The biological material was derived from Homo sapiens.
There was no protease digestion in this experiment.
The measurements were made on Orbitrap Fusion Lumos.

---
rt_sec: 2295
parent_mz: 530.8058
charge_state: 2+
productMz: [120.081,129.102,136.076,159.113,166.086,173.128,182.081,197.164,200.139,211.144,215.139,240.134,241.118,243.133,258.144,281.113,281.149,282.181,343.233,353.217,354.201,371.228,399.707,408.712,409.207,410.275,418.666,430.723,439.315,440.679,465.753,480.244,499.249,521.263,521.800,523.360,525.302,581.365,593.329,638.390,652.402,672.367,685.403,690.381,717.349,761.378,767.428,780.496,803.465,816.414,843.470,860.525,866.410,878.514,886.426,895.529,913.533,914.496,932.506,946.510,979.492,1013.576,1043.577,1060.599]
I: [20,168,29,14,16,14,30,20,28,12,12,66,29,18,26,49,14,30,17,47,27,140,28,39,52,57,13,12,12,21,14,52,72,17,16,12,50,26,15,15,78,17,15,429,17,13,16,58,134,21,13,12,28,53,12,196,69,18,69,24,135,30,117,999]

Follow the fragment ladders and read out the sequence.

The neutral mass of the precursor (m/z 530.8058, 2+) is 1059.597 Da.

y ladder, starting at 19.018 for water plus a proton, read from the C-terminus:
y1 166.086: +147.068 = F
y2 281.113: +115.027 = D
y3 409.207: +128.094 = K
y4 480.244: +71.037 = A
y5 593.329: +113.085 = L/I
y6 690.381: +97.052 = P
y7 803.465: +113.084 = L/I
y8 932.506: +129.041 = E
Subtracting the last y ion from MH+: 128.10 = K

b ions read from the N-terminal end; the starting point is a proton (1.007):
b2 258.144: +257.137 = a gap that may be E + K, or R + T (this step gives no order)
b3 371.228: +113.084 = L/I
b5 581.365: +210.137 = a gap that may be L/I + P (this step gives no order)
b6 652.402: +71.037 = A
b7 780.496: +128.094 = K
b8 895.529: +115.033 = D
Between the last b ion and the whole peptide (MH+ - H2O): 147.06 = F

matched_peptide = KEIPLAKDF; calculated_mass = 1059.596 Da. The mass differences alone cannot distinguish L from I.

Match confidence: 0.99
Marked peaks: 166.086 -> y1 | 281.113 -> y2 | 409.207 -> y3 | 480.244 -> y4 | 593.329 -> y5 | 690.381 -> y6 | 803.465 -> y7 | 932.506 -> y8 | 258.144 -> b2 | 371.228 -> b3 | 581.365 -> b5 | 652.402 -> b6 | 780.496 -> b7 | 895.529 -> b8 | 672.367 -> y6-H2O | 914.496 -> y8-H2O | 240.134 -> b2-H2O | 241.118 -> b2-NH3 | 353.217 -> b3-H2O | 354.201 -> b3-NH3 | 282.181 -> b5-H2O++ | 343.233 -> a3 | 521.800 -> precursor-H2O++ | 1060.599 -> precursor | 200.139 -> int AK | 211.144 -> int IP | 215.139 -> int EI-CO | 243.133 -> int EI | 410.275 -> int PLAK | 525.302 -> int PLAKD | 120.081 -> Imm-F